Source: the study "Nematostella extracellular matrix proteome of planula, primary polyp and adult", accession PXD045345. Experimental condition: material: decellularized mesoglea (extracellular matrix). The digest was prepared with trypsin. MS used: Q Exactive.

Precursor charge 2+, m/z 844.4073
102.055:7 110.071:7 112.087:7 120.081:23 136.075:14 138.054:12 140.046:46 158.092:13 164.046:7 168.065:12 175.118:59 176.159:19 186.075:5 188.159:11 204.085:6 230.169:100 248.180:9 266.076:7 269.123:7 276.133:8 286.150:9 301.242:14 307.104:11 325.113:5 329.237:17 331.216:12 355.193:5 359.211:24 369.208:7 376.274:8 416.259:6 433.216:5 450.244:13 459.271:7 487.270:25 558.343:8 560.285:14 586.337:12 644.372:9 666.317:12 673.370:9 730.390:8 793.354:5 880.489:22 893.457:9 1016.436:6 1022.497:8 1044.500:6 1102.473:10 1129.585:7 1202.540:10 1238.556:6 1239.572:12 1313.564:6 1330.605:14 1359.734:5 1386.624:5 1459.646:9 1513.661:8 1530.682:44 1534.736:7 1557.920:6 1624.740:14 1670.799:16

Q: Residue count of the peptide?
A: 12 residues in total.

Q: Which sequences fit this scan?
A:
* (tmt)-EQVSGYESEFQR (prob. 0.99)

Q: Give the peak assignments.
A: 230.169 [cleaved tag]; 175.118 [y(1)]; 487.270 [b(2)]; 359.211 [b(1)]; 120.081 [F immonium]; 136.075 [Y immonium]; 450.244 [y(3)]; 158.092 [y(1)-NH3]; 586.337 [b(3)]; 331.216 [a(1)]; 666.317 [y(5)]; 1102.473 [y(9)]; 286.150 [y(2)-NH3]; 673.370 [b(4)]; 893.457 [b(6)]; 558.343 [a(3)]; 1022.497 [b(7)]; 730.390 [b(5)]; 112.087 [R-NH3 immonium]; 102.055 [E immonium]; 459.271 [a(2)]; 433.216 [y(3)-NH3]

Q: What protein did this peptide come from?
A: Protein-tyrosine-phosphatase (NEMVEDRAFT_v1g160033, A7RLA3), residues 212 to 223.

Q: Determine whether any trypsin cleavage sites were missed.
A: Count: 0.

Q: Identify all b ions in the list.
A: b1, b2, b3, b4, b5, b6 and b7.

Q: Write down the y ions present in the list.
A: y1, y3, y5 and y9.